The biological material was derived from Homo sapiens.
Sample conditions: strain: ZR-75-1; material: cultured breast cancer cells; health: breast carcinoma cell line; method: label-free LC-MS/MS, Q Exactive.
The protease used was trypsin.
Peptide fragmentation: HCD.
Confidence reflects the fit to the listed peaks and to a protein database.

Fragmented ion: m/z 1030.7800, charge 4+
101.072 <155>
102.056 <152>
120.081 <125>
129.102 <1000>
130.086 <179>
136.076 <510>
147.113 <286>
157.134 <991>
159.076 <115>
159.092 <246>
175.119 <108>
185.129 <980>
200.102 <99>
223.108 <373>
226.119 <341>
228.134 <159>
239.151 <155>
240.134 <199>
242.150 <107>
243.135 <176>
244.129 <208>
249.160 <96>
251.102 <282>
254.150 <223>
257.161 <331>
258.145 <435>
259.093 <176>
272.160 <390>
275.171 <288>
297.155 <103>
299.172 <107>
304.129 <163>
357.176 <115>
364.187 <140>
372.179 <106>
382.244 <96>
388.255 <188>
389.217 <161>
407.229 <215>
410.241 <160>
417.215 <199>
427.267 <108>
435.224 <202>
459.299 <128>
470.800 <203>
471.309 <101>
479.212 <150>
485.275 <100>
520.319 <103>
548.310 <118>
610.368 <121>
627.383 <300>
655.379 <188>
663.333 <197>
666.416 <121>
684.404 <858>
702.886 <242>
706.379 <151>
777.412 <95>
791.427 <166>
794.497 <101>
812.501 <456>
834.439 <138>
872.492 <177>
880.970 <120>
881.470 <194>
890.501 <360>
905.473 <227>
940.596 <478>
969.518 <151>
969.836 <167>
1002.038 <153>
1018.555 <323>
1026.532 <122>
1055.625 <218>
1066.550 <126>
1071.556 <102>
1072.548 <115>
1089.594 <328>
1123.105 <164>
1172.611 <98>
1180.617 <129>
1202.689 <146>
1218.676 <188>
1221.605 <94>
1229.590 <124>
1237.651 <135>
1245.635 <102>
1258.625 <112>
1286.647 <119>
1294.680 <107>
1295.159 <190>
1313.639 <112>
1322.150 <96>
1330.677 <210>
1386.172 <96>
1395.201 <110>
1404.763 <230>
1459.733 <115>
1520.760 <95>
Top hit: LASYLDKVQALEEAN[Deamidated]NDLENKIQDWYDKKGPAAIQK
Estimated probability: 60%
Other candidates: LASYLDKVQALEEANN[Deamidated]DLENKIQDWYDKKGPAAIQK (35%)
The doubt is over which residue is modified.
Source protein: Keratin, type I cytoskeletal 9 (KRT9, P35527)
Protein positions: 164-199
Species: Homo sapiens
Neutral mass: 4119.091 Da
Matched peaks under the best match:
- 101.072: imm. Q
- 102.056: imm. E
- 129.102: y1-18
- 130.086: y1-17
- 136.076: imm. Y
- 147.113: y1
- 157.134: a2
- 159.076: internal AS
- 159.092: imm. W
- 185.129: b2
- 200.102: internal QA
- 223.108: internal SY-28
- 226.119: internal GPA
- 228.134: internal VQ
- 240.134: internal PAA
- 242.150: internal IQ
- 243.135: internal LE
- 244.129: internal DK
- 251.102: internal SY
- 254.150: b3-18
- 257.161: y2-18
- 258.145: y2-17
- 259.093: internal EE
- 272.160: b3
- 275.171: y2
- 297.155: internal GPAA
- 299.172: internal VQA
- 357.176: internal LEN
- 364.187: internal SYL
- 372.179: internal LEE
- 388.255: y3
- 407.229: a4
- 417.215: b4-18
- 427.267: internal KVQA
- 435.224: b4
- 459.299: y4
- 470.800: y9(2+)
- 479.212: internal SYLD
- 485.275: internal LENK
- 548.310: b5
- 627.383: y6
- 663.333: b6
- 684.404: y7
- 702.886: y12(2+)
- 791.427: b7
- 812.501: y8
- 872.492: b8-18
- 880.970: y15(2+)
- 881.470: y15(2+) M+1
- 890.501: b8
- 940.596: y9
- 1002.038: y17(2+)
- 1018.555: b9
- 1026.532: precursor-17(4+)
- 1055.625: y10
- 1066.550: y18(2+)
- 1089.594: b10
- 1123.105: y19(2+)
- 1180.617: y20(2+)
- 1202.689: b11
- 1218.676: y11
- 1237.651: y21(2+)
- 1286.647: y22-17(2+)
- 1295.159: y22(2+)
- 1322.150: y23-17(2+)
- 1330.677: y23(2+)
- 1386.172: y24-18(2+)
- 1395.201: y24(2+)
- 1404.763: y12
- 1459.733: y25(2+)